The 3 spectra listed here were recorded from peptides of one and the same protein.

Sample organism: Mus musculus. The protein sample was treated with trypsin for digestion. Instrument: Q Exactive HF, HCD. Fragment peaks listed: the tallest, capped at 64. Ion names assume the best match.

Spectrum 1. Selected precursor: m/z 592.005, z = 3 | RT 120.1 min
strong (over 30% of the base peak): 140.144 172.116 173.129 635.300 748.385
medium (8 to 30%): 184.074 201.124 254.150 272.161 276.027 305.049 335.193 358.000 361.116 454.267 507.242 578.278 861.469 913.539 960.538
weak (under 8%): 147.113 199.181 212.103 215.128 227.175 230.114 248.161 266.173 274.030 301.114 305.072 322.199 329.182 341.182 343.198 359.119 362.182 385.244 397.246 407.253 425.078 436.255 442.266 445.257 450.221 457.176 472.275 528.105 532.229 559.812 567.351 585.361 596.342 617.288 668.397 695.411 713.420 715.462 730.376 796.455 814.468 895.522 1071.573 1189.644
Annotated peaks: y1 147.113; y2 248.161; y3 335.193; y4 450.221; y5 507.242; y6 578.278; y7 635.300; y8 748.385; y9 861.469; y10 960.538; y12 1189.644; b2 201.124; b3 272.161; b5 472.275; b6 585.361; b8 814.468; b9 913.539; y7-H2O 617.288; y8-H2O 730.376; y11-NH3 1071.573; b3-H2O 254.150; b4-H2O 341.182; b5-H2O 454.267; b6-H2O 567.351; b7-H2O 668.397; b8-H2O 796.455; b9-H2O 895.522; a2 173.129; internal-LL-CO 199.181; internal-TQ-H2O 212.103; internal-LL 227.175; internal-TQ 230.114; internal-GAGD 301.114; internal-TQV 329.182; internal-LTQ 343.198; internal-IASL 385.244; internal-LTQV 442.266
Potential peptides:
1. SIASLLTQVLLGAGDSTK | 0.99

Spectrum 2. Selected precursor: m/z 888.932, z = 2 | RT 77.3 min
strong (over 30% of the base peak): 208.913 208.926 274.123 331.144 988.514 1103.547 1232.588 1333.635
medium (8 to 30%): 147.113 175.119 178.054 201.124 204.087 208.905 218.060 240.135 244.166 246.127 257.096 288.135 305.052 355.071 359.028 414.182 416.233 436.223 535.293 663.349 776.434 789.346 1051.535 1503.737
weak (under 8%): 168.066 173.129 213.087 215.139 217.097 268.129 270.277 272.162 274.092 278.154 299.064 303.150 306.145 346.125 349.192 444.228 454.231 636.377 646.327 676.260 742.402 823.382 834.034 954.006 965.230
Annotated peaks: y1 147.113; y2 278.154; y3 349.192; y4 436.223; y5 535.293; y6 663.349; y7 776.434; y9 988.514; y10 1103.547; y11 1232.588; y12 1333.635; y14 1503.737; b2 274.123; b3 331.144; b4 444.228; b7 789.346; y6-NH3 646.327; y15-H2O²⁺ 823.382; a2 246.127; a3 303.150; a4 416.233; internal-DP 213.087; internal-LT 215.139; internal-C(cam)G 218.060; internal-GLT 272.162; internal-TED 346.125; internal-PDLQ 454.231
Potential peptides:
1. LC(cam)GLTEDPDLQVSAMK | 0.99

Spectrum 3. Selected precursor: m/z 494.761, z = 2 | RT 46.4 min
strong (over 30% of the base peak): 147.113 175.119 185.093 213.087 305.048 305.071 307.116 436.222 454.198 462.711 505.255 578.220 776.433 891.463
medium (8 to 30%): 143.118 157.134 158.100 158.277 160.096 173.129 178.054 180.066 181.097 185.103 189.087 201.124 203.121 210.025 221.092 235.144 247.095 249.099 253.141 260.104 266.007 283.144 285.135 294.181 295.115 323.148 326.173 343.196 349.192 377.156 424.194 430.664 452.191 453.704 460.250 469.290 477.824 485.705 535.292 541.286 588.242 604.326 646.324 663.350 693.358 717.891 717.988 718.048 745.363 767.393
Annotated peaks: y1 147.113; y3 349.192; y4 436.222; y5 535.292; y6 663.350; y7 776.433; y8 891.463; b2 213.087; b3 326.173; y6-NH3 646.324; b7-H2O 693.358; a2 185.093
Potential peptides:
1. PDLQVSAMK | 0.99

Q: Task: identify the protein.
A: Plasma protease C1 inhibitor (Serping1, P97290).

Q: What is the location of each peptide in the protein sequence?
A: SIASLLTQVLLGAGDSTK (178-195), LCGLTEDPDLQVSAMK (431-446), PDLQVSAMK (438-446).

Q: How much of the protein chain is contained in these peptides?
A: Residues covered: 34; residues in the protein: 504; coverage: 7%.